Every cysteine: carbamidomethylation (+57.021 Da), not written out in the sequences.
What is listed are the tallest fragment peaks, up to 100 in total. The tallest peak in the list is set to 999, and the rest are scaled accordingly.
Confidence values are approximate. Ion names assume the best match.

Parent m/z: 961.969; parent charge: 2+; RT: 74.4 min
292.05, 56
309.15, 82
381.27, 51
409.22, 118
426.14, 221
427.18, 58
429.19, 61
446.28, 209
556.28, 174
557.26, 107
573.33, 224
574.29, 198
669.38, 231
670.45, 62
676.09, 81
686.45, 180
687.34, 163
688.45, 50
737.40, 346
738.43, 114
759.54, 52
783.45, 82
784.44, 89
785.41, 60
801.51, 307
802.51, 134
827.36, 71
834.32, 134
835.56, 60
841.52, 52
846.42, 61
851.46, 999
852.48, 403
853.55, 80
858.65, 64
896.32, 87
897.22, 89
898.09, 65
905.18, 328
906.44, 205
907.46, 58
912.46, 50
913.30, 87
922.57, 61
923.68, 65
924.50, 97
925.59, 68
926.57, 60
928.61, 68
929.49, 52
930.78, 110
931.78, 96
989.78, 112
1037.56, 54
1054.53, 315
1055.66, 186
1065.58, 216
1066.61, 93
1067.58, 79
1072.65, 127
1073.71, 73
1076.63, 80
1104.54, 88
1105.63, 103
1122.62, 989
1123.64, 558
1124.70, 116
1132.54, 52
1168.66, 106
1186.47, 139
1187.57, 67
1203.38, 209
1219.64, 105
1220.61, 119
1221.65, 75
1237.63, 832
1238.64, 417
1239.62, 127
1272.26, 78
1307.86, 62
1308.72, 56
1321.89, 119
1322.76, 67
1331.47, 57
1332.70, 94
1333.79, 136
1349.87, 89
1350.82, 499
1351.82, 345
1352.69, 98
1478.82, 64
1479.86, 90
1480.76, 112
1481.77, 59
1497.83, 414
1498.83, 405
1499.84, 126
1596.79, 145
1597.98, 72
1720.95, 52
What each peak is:
ion	m/z
y4	446.28
y6	737.40
y7	851.46
y9	1065.58
y10	1122.62
y11	1237.63
y12	1350.82
y12 2+	676.09
y13	1497.83
y14	1596.79
y16 2+	905.18
b4	426.14
b5	573.33
b6	686.45
b7	801.51
b10	1072.65
y4-NH3	429.19
y10-NH3	1105.63
y11-H2O	1219.64
y11-NH3	1220.61
y12-NH3	1333.79
y13-H2O	1479.86
y13-NH3	1480.76
b3-H2O	309.15
b4-NH3	409.22
b5-NH3	556.28
b6-NH3	669.38
b7-H2O	783.45
b7-NH3	784.44
b8-NH3	841.52
b10-H2O	1054.53
b11-H2O	1168.66
b12-NH3 or y12-H2O	1332.70
b4 isotope	427.18
b6-NH3 isotope	670.45
y6 isotope	738.43
b7 isotope	802.51
y7 isotope	852.48
b10-H2O isotope	1055.66
y9 isotope	1066.61
b10 isotope	1073.71
y10 isotope	1123.64
y11-NH3 isotope	1221.65
y11 isotope	1238.64
y12 isotope	1351.82
y13-NH3 isotope	1481.77
y13 isotope	1498.83
y14 isotope	1597.98
Top candidate: NPDVFLDGTINYQNQGK [0.99]
Modified residues: none
Molecular formula: C84H127N23O29
Bonds covered: 10 of 16
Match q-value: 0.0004
Taxon: Mesomycoplasma hyopneumoniae
Stretches of unproven order: P2-D3, T9-I10, Y12-Q13, N14-K17

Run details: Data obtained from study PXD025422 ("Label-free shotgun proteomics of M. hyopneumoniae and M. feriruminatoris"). The study covers Mesomycoplasma hyopneumoniae 232 and Mycoplasma feriruminatoris. The sample: strain: 232; material: cells; medium: Hayflick medium without glucose with 0.5% sodium pyruvate; time: 48 h growth. The protein sample was treated with trypsin for digestion. Acquisition: CID on LTQ Orbitrap Velos. Fragments were measured at unit resolution, so match them within 0.5 m/z.